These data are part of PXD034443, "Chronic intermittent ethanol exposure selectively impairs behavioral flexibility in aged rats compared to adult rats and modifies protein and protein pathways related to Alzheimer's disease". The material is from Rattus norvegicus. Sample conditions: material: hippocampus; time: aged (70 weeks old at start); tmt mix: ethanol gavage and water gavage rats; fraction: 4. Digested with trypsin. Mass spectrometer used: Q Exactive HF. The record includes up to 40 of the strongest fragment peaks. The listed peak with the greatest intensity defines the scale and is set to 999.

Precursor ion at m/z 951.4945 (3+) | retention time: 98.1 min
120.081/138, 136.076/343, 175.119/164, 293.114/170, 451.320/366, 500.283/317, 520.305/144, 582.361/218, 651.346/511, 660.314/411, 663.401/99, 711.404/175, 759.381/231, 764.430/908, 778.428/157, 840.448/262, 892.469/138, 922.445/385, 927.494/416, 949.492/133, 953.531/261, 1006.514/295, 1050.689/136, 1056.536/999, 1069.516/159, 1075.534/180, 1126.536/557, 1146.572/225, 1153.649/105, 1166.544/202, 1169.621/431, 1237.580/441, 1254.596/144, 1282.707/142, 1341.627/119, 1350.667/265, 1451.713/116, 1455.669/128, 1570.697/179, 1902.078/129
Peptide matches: {"[TMTpro]-SASLDNGGC[Carbamidomethyl]ALTTFSILEEMK[TMTpro]": "99%"}
PTMs: a TMTpro tag on the N-terminus, carbamidomethylation on C9 and a TMTpro tag on K21 | Theoretical neutral mass: 2851.4593 Da | Precursor error: +0.8 ppm | Intensity explained: 32% | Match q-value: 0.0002 | Taxon: Rattus norvegicus | Residues whose order the peaks leave open: S1-L4, T13-F14, S15-I16
Interpreted peaks: imm F at 120.081, y1 at 451.320, y2 at 582.361, b4 at 663.401, y3 at 711.404, b5 at 778.428, y4 at 840.448, b6 at 892.469, b7 at 949.492, y5 at 953.531, b8 at 1006.514, y7 at 1153.649, b9 at 1166.544, b10 at 1237.580, y8-18 at 1282.707, b11 at 1350.667, b12 at 1451.713
Apparently also in the isolation window: [TMTpro]-SQMIYEIIDNSQGFYVC[Carbamidomethyl]PVER (3+, m/z 951.47): y1 at 175.119, y4 at 500.283, b2 at 520.305, b3 at 651.346, y5 at 660.314, y6 at 759.381, b4 at 764.430, y7 at 922.445, b5 at 927.494, b6 at 1056.536, y8 at 1069.516, y9 at 1126.536, b7 at 1169.621, y10 at 1254.596, y11 at 1341.627, y12 at 1455.669, y13 at 1570.697